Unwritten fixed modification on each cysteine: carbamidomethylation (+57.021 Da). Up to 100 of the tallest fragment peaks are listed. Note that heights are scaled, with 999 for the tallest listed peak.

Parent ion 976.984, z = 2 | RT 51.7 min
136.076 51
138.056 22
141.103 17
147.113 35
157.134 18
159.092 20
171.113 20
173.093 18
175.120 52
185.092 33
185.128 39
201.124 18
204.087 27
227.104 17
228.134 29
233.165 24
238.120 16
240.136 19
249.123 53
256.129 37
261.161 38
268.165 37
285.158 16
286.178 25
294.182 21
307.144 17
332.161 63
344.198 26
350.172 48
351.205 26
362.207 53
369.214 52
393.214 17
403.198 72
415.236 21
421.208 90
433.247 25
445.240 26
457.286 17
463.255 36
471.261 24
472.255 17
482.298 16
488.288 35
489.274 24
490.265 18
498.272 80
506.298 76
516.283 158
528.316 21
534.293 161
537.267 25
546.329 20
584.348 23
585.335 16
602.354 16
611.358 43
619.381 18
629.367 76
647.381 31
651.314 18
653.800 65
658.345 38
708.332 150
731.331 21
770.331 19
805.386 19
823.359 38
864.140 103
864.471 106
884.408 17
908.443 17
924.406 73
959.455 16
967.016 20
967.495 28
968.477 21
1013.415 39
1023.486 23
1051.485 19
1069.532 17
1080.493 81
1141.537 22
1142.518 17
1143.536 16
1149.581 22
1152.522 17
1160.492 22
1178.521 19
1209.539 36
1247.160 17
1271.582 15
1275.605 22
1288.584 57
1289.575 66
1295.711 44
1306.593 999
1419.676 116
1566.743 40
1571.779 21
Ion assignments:
y1	147.11
y2	294.18
y5	537.27
y6	651.31
y7	708.33
y8	823.36
y9	924.41
y11	1080.49
y12	1209.54
y13	1306.59
y13^2+	653.80
y14	1419.68
y15	1566.74
b2	185.13
b3	286.18
b5	534.29
b6	647.38
y13-H2O	1288.58
y13-NH3	1289.58
b3-H2O	268.17
b4-H2O	369.21
b5-H2O	516.28
b6-H2O	629.37
a2	157.13
a5	506.30
a6	619.38
prec-NH3^2+	968.48
AT internal	173.09
VT internal	201.12
PE internal	227.10
FI-CO internal	233.17
TF internal	249.12
FI internal	261.16
TTF-H2O internal	332.16
TFI-H2O internal	344.20
TTF internal	350.17
TFI internal	362.21
ATTF internal	421.21
TTFI internal	463.26
Interpretation: IATTFIPEGVTDGNGGEFK (prob. 99%)
Chemical formula: C87H133N21O30
Monoisotopic mass: 1951.9527 Da
Intensity explained: 64%
Cleavages seen: 14 of 18
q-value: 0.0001
Observed mass: 1951.953 Da
Order not shown by the fragments: I1-A2, G9-V10, G15-E17

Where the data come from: Cleaved with trypsin.